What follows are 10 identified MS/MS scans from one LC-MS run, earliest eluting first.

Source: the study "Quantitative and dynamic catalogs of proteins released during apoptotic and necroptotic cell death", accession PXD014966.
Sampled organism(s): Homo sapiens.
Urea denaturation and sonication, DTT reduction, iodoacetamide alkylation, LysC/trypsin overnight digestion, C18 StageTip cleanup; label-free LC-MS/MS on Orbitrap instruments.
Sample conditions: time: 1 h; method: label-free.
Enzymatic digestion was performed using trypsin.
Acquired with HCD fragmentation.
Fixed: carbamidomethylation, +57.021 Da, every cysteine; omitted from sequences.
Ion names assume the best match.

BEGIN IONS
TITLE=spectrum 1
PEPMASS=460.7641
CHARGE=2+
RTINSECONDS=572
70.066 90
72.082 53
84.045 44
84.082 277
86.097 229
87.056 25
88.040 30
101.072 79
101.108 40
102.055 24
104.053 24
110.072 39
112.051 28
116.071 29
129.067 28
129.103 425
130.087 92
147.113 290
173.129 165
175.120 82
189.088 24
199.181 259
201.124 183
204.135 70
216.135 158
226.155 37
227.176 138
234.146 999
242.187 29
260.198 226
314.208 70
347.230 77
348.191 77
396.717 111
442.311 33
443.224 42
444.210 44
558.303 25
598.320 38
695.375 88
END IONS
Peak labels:
147.113,y1 +K
204.135,y2 +G
598.320,y6
695.375,y7 +P
348.191,y7 2+
396.717,y8 2+ +P
226.155,b2 +KP
129.103,y1-H2O
130.087,y1-NH3
101.108,a1
70.066,P immonium
84.045,E-H2O immonium
84.082,K-NH3 immonium
102.055,E immonium
Suggested sequence: KPPPAPEGK
ID confidence: 99%

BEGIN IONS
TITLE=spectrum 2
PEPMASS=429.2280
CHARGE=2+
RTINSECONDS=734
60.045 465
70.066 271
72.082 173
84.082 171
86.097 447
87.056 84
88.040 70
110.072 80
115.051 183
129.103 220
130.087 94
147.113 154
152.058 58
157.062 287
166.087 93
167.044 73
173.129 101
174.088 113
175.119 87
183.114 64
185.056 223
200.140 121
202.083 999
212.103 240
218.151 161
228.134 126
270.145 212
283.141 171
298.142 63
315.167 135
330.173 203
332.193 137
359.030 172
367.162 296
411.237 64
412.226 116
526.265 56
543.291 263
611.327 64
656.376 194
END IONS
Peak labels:
147.113,y1 +K
218.151,y2 +A
332.193,y3 +N
543.291,y5 +NP
656.376,y6 +L
202.083,b2 +SN
315.167,b3 +L
526.265,b5 +NP
129.103,y1-H2O
130.087,y1-NH3
200.140,y2-H2O
411.237,y4-H2O
185.056,b2-NH3
298.142,b3-NH3
60.045,a1
174.088,a2
212.103,int(NP)
228.134,int(NL)
283.141,int(PNA)
70.066,P immonium
84.082,K-NH3 immonium
86.097,L/I immonium
87.056,N immonium
Suggested sequence: SNLNPNAK
ID confidence: 99%

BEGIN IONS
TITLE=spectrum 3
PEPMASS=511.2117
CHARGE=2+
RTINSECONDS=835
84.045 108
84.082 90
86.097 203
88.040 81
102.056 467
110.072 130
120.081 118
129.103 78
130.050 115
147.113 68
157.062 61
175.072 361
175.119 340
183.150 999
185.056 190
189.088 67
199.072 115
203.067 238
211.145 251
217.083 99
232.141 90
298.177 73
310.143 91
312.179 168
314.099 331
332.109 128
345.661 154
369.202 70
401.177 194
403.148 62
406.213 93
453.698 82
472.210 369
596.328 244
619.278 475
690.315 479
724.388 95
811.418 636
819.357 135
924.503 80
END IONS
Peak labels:
175.119,y1 +R
312.179,y2 +H
472.210,y3 +C
619.278,y4 +F
310.143,y4 2+
690.315,y5 +A
345.661,y5 2+
819.357,y6 +E
453.698,y7 2+ +S
203.067,b2 +DS
332.109,b3 +E
403.148,b4 +A
401.177,y6-H2O 2+
185.056,b2-H2O
314.099,b3-H2O
88.040,a1
175.072,a2
189.088,int(SE-CO)
199.072,int(SE-H2O)
217.083,int(SE)
84.045,E-H2O immonium
102.056,E immonium
110.072,H immonium
120.081,F immonium
Suggested sequence: DSEAFCHR
ID confidence: 99%

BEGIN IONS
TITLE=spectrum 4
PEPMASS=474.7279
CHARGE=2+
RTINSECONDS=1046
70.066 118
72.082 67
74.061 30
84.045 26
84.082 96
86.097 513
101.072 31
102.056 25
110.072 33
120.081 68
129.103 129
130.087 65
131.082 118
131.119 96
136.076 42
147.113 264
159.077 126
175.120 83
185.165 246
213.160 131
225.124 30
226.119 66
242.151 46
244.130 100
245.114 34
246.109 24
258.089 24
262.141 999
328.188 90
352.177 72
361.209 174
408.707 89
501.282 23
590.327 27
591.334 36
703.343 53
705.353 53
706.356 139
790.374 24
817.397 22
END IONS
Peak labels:
147.113,y1 +K
262.141,y2 +D
703.343,y6
352.177,y6 2+
790.374,y7 +S
159.077,b2 +SA
246.109,b3 +S
129.103,y1-H2O
130.087,y1-NH3
244.130,y2-H2O
245.114,y2-NH3
131.082,a2
258.089,int(PC)
70.066,P immonium
84.082,K-NH3 immonium
86.097,L/I immonium
Suggested sequence: SASPCIADK
ID confidence: 98%

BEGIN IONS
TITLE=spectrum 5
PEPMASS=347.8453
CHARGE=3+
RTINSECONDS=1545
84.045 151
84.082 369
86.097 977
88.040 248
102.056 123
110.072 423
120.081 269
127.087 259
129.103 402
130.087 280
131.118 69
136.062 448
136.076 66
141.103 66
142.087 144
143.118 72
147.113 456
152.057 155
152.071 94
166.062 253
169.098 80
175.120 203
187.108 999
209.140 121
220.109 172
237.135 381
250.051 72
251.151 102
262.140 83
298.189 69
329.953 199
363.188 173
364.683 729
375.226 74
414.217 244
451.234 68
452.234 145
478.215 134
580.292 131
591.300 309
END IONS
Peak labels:
147.113,y1 +K
363.188,y3 +SE
478.215,y4 +D
591.300,y5 +L
364.683,y6 2+ +H
414.217,y7 2+ +V
451.234,b4
129.103,y1-H2O
130.087,y1-NH3
88.040,a1
187.108,a2
209.140,int(VH-CO)
237.135,int(VH)
251.151,int(HL)
84.045,E-H2O immonium
84.082,K-NH3 immonium
86.097,L/I immonium
102.056,E immonium
110.072,H immonium
Suggested sequence: DVVHLDSEK
ID confidence: 99%

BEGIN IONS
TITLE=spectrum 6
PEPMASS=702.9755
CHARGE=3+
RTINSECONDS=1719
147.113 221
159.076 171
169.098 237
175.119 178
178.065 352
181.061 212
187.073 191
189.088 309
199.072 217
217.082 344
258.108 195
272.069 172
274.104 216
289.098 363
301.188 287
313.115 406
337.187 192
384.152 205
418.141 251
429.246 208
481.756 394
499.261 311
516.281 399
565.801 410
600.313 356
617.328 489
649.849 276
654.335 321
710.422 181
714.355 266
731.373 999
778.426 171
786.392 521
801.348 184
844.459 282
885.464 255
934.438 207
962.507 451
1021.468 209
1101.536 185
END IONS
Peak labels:
147.113,y1 +K
301.188,y3 +GP
429.246,y5 +GA
516.281,y6 +S
617.328,y7 +T
731.373,y8 +N
844.459,y9 +L
217.082,b2 +SE
274.104,b3 +G
714.355,y8-NH3
199.072,b2-H2O
189.088,a2
258.108,int(GEA)
Suggested sequence: SEGEGEAASADDGSLNTSGAGPK
ID confidence: 90%

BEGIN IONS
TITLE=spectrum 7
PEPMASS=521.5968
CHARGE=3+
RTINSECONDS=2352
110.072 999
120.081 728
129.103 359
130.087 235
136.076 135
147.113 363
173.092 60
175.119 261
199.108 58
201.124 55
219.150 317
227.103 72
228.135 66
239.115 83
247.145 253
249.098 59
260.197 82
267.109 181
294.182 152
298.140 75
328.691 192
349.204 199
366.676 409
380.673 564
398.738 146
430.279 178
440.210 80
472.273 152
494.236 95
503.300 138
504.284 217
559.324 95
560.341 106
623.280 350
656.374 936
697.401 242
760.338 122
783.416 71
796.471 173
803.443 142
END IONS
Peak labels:
175.119,y1 +R
430.279,y4 +ALA
559.324,y5 +E
656.374,y6 +P
328.691,y6 2+
803.443,y7 +F
267.109,b2 +HE
494.236,b4 +VQ
623.280,b5 +E
760.338,b6 +H
380.673,b6 2+
249.098,b2-H2O
239.115,a2
199.108,int(PE-CO)
227.103,int(PE)
228.135,int(VQ)
298.140,int(PEA)
110.072,H immonium
120.081,F immonium
Suggested sequence: HEVQEHFPEALAR
ID confidence: 99%

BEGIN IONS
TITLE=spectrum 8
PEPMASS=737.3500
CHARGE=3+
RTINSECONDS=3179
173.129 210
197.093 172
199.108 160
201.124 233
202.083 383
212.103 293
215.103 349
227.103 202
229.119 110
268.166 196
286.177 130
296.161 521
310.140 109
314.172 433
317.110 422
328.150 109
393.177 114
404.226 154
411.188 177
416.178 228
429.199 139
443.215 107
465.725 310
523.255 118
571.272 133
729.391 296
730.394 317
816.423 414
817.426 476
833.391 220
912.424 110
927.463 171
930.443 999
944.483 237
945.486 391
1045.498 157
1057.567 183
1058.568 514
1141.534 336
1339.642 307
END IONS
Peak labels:
833.391,y7
930.443,y8 +P
465.725,y8 2+
1141.534,y10 +PN
571.272,y10 2+
1339.642,y12 +PT
215.103,b2 +(+42.01)-AT
314.172,b3 +V
443.215,b4 +E
197.093,b2-H2O
296.161,b3-H2O
286.177,a3
310.140,int(PET-H2O)
328.150,int(PET)
429.199,int(PETT)
Suggested sequence: (+42.01)-ATVEPETTPTPNPPTTEEEK
ID confidence: 90%
Looks chimeric with: NSDVLQSPLDSAAR (2+), giving b2 202.083, b3 317.110, y4 404.226, b4 416.178, y7 729.391, y8 816.423, y9 944.483, y10 1057.567

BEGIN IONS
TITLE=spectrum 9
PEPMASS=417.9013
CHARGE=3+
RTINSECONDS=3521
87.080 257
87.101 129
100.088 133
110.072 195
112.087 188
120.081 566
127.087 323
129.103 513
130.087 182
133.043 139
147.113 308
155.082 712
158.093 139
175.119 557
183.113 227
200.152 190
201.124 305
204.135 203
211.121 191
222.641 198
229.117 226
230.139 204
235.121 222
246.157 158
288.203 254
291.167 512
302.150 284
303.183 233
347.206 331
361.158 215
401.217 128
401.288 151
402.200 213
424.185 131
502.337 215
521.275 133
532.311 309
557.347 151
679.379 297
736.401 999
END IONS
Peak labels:
175.119,y1 +R
288.203,y2 +I
401.288,y3 +L
502.337,y4 +T
521.275,y8 2+
158.093,y1-NH3
110.072,H immonium
112.087,R-NH3 immonium
133.043,C(cam) immonium
Suggested sequence: LPHELCTLIR
ID confidence: 90%

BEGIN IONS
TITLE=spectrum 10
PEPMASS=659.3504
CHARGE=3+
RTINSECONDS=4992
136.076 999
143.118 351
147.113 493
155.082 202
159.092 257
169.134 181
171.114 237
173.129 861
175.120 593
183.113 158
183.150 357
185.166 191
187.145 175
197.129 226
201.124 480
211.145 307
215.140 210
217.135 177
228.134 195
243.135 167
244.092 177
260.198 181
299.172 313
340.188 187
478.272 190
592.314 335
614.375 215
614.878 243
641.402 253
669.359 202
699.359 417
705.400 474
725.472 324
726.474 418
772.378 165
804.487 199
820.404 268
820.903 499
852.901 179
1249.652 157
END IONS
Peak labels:
147.113,y1 +K
260.198,y2 +L
478.272,y4 +AM(+15.99)
592.314,y5 +N
705.400,y6 +L
201.124,b2 +SL
641.402,y6-CH4SO
183.113,b2-H2O
669.359,b7-H2O
173.129,a2
299.172,int(LNA)
Suggested sequence: SLSNATIINEEVLNAM(+15.99)LK
ID confidence: 90%